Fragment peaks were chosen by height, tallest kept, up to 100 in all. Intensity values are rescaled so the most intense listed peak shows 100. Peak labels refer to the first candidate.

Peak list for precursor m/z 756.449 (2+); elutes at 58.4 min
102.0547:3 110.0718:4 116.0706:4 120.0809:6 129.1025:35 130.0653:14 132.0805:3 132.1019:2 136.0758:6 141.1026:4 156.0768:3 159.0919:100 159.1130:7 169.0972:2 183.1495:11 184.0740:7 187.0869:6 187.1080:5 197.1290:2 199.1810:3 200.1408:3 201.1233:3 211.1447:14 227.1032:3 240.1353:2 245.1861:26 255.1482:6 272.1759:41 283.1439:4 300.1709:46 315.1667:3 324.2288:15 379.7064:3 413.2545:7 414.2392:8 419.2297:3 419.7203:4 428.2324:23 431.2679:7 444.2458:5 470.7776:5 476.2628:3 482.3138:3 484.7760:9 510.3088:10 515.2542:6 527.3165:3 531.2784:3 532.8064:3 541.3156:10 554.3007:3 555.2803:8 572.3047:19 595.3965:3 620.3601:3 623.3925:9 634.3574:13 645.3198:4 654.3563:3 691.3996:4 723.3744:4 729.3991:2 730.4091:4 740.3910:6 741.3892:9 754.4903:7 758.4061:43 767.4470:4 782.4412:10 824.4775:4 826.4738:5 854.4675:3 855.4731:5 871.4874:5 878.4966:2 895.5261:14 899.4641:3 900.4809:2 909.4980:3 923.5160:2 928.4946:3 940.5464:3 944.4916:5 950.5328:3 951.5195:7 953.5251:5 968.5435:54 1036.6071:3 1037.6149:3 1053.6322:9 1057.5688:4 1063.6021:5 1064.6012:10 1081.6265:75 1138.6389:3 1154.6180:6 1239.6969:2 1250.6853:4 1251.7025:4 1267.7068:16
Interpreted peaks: 102.0547 (immonium E); 132.1019 (y_1); 159.0919 (immonium W); 159.1130 (a_2); 169.0972 (b_2-18); 183.1495 (internal-LP-28); 187.1080 (b_2); 211.1447 (internal-LP); 245.1861 (y_2); 272.1759 (internal-IW-28); 300.1709 (internal-IW); 315.1667 (internal-SNL); 324.2288 (internal-LPI); 379.7064 (b_7^2); 413.2545 (y_3-18); 419.2297 (b_8-18^2); 419.7203 (b_8-17^2); 428.2324 (b_8^2); 431.2679 (y_3); 444.2458 (b_4); 476.2628 (b_9-17^2); 484.7760 (b_9^2); 510.3088 (internal-PIIW); 531.2784 (b_5); 532.8064 (b_10-17^2); 541.3156 (b_10^2); 623.3925 (internal-PIIWL); 634.3574 (b_11^2); 645.3198 (b_6); 730.4091 (a_7); 740.3910 (b_7-18); 754.4903 (y_6); 758.4061 (b_7); 940.5464 (a_9); 950.5328 (b_9-18); 951.5195 (b_9-17); 968.5435 (b_9); 1053.6322 (a_10); 1064.6012 (b_10-17); 1081.6265 (b_10); 1250.6853 (b_11-17); 1267.7068 (b_11)
First choice: SVKESNLPIIWLL
Certainty: confident, 99%
Mods: none
Monoisotopic mass: 1510.8759 Da
Intensity explained: 67%
Bonds covered: 10 of 12
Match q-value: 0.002
Protein match: Adenylate kinase isoenzyme 1-like (LOC103505531, A0A3Q0IKF1)
Taxon: Diaphorina citri
Measured neutral mass: 1510.883 Da

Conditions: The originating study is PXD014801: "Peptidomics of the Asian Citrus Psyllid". Biological source: Diaphorina citri. Protease: none. These spectra were measured on Orbitrap Fusion Lumos.